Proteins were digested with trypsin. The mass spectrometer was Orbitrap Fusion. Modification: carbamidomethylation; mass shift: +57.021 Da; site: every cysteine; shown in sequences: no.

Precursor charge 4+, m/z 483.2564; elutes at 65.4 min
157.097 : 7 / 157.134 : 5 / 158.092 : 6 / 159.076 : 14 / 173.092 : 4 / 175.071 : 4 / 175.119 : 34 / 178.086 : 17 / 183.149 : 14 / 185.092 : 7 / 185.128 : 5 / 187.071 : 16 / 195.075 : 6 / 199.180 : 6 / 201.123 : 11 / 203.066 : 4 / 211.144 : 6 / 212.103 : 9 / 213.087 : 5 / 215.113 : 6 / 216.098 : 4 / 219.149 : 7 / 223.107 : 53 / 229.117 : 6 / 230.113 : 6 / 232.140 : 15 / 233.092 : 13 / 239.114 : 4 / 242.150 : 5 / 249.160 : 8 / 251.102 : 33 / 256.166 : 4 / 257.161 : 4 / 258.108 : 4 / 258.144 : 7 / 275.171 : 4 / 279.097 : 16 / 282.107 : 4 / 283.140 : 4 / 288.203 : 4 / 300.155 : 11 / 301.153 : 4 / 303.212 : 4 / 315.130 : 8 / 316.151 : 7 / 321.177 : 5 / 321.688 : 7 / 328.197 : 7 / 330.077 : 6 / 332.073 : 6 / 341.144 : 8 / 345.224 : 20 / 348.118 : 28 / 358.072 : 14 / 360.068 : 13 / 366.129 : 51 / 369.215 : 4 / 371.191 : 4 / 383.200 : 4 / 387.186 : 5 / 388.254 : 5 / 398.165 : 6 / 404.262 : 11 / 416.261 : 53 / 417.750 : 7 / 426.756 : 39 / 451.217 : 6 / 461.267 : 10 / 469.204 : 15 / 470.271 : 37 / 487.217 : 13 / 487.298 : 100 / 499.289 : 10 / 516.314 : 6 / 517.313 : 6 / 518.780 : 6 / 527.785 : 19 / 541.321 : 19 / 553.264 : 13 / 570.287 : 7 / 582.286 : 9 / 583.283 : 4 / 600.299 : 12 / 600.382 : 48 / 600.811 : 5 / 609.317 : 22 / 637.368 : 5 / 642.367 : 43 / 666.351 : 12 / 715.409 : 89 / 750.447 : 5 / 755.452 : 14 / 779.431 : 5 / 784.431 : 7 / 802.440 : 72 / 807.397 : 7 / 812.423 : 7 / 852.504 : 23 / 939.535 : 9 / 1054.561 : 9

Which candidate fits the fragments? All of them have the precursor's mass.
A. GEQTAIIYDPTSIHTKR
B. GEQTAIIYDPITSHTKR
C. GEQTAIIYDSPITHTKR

It's C: GEQTAIIYDSPITHTKR.

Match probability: 0.99
Assigned peaks:
y1-NH3 158.092
a2 159.076
y1 175.119
b2 187.071
internal QTA-H2O 283.140
internal QTA 301.153
y2 303.212
b3 315.130
y5 2+ 321.688
internal YDS-H2O 348.118
internal YDS 366.129
b4-H2O 398.165
y3 404.262
y7-H2O 2+ 417.750
y7 2+ 426.756
y8-H2O 2+ 461.267
b5-H2O 469.204
y8 2+ 470.271
b5 487.217
y9-H2O 2+ 518.780
y9 2+ 527.785
y4 541.321
b6-H2O 582.286
b6 600.299
y10 2+ 609.317
y5 642.367
y6 755.452
y7 852.504
y8 939.535
y9 1054.561